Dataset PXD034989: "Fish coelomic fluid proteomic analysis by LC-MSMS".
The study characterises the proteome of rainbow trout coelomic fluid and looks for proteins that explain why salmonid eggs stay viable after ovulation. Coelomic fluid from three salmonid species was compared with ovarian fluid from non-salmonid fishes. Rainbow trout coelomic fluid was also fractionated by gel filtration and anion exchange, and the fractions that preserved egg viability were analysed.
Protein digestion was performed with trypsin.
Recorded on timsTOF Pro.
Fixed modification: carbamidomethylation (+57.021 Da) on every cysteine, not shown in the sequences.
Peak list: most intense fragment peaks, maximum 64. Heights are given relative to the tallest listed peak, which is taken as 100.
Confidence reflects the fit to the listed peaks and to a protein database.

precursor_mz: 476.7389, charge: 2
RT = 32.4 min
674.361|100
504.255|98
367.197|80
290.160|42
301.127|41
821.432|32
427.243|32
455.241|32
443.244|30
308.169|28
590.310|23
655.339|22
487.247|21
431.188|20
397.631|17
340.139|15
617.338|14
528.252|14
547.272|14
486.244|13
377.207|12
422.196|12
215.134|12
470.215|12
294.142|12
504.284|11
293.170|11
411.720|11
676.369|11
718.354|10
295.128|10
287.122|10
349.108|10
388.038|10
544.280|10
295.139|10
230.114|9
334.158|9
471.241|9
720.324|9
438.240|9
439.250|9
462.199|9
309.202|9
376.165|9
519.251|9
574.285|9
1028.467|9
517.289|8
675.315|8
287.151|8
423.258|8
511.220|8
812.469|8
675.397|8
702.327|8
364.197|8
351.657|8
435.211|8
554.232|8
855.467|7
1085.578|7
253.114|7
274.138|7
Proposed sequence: MFGIHYGK
Probability correct: 98%
Elemental formula: C45H65N11O10S; Bond coverage: 5 of 7; Measured neutral mass: 951.463 Da; Order not shown by the fragments: Y6-K8
Annotation: 308.169 GIH internal, 367.197 y3, 455.241 FGIH internal, 486.244 y4-H2O, 504.255 y4, 617.338 y5, 674.361 y6, 821.432 y7